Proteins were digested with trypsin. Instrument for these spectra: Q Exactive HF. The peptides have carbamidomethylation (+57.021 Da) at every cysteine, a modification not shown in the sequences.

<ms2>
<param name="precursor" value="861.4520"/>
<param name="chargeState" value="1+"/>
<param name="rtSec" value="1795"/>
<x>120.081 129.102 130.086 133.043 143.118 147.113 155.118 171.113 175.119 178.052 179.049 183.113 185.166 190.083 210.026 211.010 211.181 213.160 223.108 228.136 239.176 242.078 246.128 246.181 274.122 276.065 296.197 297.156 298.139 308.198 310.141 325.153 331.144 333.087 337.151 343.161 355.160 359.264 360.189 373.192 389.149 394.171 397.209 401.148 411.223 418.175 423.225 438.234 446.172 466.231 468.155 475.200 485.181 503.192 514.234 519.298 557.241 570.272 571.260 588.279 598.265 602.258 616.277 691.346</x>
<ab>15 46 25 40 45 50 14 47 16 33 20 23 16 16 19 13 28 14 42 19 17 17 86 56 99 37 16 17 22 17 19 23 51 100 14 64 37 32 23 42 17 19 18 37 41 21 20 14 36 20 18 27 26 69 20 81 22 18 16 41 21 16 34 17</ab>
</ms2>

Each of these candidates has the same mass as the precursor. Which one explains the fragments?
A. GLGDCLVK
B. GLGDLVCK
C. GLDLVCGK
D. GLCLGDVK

Answer: A
Matched b and y ions per candidate: 10 for A, 6 for B, 3 for C and 6 for D.

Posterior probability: 99%
Annotation: {"y1-H2O+": 129.102, "imm. C(cam)": 133.043, "a2+": 143.118, "y1+": 147.113, "b2+": 171.113, "b3+": 228.136, "y2+": 246.181, "b4-H2O+": 325.153, "int GDC": 333.087, "b4+": 343.161, "y3+": 359.264, "int CLV": 373.192, "int DCL": 389.149, "int LGDC": 446.172, "a5+": 475.200, "b5-H2O+": 485.181, "b5+": 503.192, "y4+": 519.298, "a6+": 588.279, "b6-H2O+": 598.265, "b6+": 616.277, "y6+": 691.346}